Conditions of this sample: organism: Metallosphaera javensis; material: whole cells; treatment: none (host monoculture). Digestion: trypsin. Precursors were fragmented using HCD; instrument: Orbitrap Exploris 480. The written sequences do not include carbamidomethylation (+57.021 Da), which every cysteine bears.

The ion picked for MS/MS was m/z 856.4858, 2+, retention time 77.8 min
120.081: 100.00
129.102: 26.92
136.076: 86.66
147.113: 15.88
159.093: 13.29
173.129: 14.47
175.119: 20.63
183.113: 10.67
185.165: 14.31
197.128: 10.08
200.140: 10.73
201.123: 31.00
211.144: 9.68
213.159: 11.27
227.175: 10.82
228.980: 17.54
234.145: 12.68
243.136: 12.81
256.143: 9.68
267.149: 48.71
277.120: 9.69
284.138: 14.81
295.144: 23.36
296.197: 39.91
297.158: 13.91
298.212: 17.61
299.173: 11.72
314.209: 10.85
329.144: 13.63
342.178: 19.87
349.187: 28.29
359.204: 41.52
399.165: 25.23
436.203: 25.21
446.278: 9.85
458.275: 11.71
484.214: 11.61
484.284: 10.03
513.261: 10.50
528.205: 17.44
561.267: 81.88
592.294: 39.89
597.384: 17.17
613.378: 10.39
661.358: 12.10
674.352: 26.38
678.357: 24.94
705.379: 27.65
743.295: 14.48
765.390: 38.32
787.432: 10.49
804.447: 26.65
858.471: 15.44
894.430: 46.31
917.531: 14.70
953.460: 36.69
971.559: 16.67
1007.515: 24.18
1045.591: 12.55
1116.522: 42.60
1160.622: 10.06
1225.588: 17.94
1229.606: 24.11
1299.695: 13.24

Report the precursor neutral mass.
Applying (m/z − 1.00728) × 2 yields 1710.957 Da.

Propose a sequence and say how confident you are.
ISLVNDVLAILPDW(ox)K (0.90)

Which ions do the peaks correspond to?
y4 at 561.267, b3-H2O at 296.197, b2 at 201.123, y2 at 349.187, y1-H2O at 129.102, y5 at 674.352, internal LAI at 298.212, y8 at 971.559, y1 at 147.113, y7 at 858.471, a2 at 173.129, internal VND at 329.144, W immonium at 159.093, y11 at 1299.695, b3 at 314.209, b2-H2O at 183.113, y6 at 787.432

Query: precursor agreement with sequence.
Compared with the calculated m/z (856.4851), the error amounts to +0.8 ppm.

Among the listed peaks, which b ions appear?
b2 and b3.